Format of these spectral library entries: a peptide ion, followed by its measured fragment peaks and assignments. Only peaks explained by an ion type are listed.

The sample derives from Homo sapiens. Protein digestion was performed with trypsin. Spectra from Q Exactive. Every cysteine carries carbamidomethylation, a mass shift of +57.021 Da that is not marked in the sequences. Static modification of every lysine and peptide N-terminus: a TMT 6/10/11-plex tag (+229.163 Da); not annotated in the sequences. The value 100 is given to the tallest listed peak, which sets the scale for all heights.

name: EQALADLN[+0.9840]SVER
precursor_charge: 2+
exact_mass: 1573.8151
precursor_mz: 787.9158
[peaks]
490.261 = 100 [y4+]
230.170 = 89 [tag ion]
175.119 = 58 [y1+]
857.453 = 42 [b6+]
718.371 = 37 [y6+]
558.308 = 34 [b3+]
487.270 = 29 [b2+]
359.212 = 27 [b1+]
671.391 = 26 [b4+]
331.218 = 17 [a1+]
605.288 = 15 [y5+]
287.134 = 12 [y2-NH3+]
530.314 = 12 [a3+]
158.092 = 10 [y1-NH3+]
742.427 = 9 [b5+]
1085.567 = 8 [b8+]
229.118 = 7 [int(DL)]
Confidence: confident